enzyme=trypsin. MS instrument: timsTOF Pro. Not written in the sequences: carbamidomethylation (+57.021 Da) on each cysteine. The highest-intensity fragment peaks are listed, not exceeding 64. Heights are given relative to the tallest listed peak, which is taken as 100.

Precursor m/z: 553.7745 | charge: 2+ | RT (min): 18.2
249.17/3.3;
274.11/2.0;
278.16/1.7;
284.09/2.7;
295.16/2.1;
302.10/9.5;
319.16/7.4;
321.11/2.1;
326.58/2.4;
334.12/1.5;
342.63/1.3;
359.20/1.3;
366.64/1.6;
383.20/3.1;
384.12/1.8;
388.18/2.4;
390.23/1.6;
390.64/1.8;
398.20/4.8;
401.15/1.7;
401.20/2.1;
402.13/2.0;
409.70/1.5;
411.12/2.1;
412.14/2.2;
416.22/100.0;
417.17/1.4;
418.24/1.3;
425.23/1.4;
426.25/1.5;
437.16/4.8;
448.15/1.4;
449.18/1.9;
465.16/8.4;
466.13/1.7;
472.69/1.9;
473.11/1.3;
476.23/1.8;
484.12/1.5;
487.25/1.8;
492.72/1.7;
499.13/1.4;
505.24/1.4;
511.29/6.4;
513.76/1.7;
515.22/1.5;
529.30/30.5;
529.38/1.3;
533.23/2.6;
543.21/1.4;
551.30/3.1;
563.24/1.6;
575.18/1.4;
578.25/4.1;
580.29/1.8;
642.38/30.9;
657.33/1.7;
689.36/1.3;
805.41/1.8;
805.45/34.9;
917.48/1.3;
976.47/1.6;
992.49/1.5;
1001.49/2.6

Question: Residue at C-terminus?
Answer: Lysine, symbol K.

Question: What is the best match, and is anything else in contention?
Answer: {"DGEYIIPGDK": "99%"}

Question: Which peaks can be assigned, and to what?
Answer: {"a(3)": 274.11, "b(3)-H2O": 284.09, "b(3)": 302.10, "y(3)": 319.16, "int(IPGD)": 383.20, "y(4)-H2O": 398.20, "y(4)": 416.22, "b(4)": 465.16, "y(9)-H2O 2+": 487.25, "y(5)-H2O": 511.29, "y(5)": 529.30, "b(5)": 578.25, "y(6)": 642.38, "y(7)": 805.45}

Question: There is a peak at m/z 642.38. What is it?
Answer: The annotation at m/z 642.38 is y(6), which stands for the last 6 residues (IIPGDK), charge 1+.

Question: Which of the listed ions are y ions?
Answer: y3, y4, y5, y6 and y7.